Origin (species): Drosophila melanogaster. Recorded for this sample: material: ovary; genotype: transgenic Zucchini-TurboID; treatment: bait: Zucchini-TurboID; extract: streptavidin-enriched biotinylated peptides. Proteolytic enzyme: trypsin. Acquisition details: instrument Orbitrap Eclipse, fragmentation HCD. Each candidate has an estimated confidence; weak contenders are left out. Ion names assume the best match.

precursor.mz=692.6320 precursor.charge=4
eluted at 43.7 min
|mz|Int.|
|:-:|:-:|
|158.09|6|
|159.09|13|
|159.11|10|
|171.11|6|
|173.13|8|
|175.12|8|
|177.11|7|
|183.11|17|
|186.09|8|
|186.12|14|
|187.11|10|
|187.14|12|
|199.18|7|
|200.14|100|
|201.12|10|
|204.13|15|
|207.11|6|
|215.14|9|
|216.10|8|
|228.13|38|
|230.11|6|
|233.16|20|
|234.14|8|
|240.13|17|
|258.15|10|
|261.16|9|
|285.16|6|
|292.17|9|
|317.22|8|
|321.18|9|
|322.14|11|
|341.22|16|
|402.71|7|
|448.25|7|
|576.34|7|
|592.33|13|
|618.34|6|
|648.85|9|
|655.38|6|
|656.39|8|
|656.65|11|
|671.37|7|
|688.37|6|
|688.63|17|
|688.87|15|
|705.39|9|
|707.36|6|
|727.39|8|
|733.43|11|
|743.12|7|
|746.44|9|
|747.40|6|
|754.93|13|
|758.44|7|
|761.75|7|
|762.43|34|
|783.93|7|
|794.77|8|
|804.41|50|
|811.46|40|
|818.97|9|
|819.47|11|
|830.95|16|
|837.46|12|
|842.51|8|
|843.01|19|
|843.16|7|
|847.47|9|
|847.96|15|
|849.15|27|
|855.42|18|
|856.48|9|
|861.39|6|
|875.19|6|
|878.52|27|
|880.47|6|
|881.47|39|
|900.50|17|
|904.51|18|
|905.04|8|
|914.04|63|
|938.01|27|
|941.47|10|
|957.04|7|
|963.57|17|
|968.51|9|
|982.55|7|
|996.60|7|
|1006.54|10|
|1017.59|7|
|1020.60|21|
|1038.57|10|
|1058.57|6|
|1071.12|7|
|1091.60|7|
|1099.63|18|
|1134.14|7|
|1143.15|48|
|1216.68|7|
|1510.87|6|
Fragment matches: 234.14 (y2 +SK), 321.18 (y3 +S), 592.33 (y6 +TGI), 707.36 (y7 +D), 804.41 (y8 +P), 402.71 (y8²⁺), 941.47 (y9 +H), 648.85 (y12²⁺ +KQV), 705.39 (y13²⁺ +L), 754.93 (y14²⁺ +V), 818.97 (y15²⁺ +K), 900.50 (y16²⁺ +Y), 957.04 (y17²⁺ +I), 1038.57 (y18²⁺ +Y), 837.46 (y22³⁺), 880.47 (y23³⁺ +E), 258.15 (b2 +KE), 855.42 (b7), 968.51 (b8 +I), 982.55 (b16²⁺), 240.13 (b2-H2O), 688.37 (prec-NH3⁴⁺), 322.14 (internal SYA), 688.63 (prec-NH3⁴⁺ isotope), 688.87 (prec-NH3⁴⁺ 2nd isotope), 819.47 (y15²⁺ isotope)
Suggested sequence: KESYAIYIYKVLKQVHPDTGISSK (confidence 0.99)
Mods: none
Calculated mass: 2766.4956 Da
Error: +1.2 ppm
Cleavages seen: 15 of 23
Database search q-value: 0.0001
Neutral mass: 2766.499 Da
Residues whose order the peaks leave open: S3-I6, K13-V15, T19-I21, S23-K24